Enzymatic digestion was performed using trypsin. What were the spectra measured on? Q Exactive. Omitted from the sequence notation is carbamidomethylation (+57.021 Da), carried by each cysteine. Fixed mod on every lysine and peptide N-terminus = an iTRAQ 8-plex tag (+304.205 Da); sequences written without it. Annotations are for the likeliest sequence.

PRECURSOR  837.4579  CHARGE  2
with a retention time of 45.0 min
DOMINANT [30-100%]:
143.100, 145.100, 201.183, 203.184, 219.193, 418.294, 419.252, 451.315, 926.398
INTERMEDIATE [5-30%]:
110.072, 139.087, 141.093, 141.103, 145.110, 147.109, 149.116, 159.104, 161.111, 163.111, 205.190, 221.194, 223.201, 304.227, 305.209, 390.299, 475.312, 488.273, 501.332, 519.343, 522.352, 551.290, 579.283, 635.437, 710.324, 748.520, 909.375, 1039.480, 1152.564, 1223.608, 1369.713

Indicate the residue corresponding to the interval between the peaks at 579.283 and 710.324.
The spacing comes out at 131.041. That corresponds to methionine (M), residue mass 131.040.

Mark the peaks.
{"y1 +K": 451.315, "y2 +A": 522.352, "y3 +L": 635.437, "y4 +L": 748.520, "b1 +N": 419.252, "b2 +C": 579.283, "b3 +M": 710.324, "b5 +TD": 926.398, "b6 +L": 1039.480, "b7 +L": 1152.564, "b8 +A": 1223.608, "b5-NH3": 909.375, "a2": 551.290, "intact tag": 305.209}

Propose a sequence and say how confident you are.
NCMTDLLAK
How sure: near certain, 99%
Alternative assignments: none close

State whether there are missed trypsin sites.
No missed sites.

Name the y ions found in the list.
y1, y2, y3 and y4.

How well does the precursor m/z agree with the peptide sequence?
The m/z should be 837.4624 in theory, so the error is -5.3 ppm.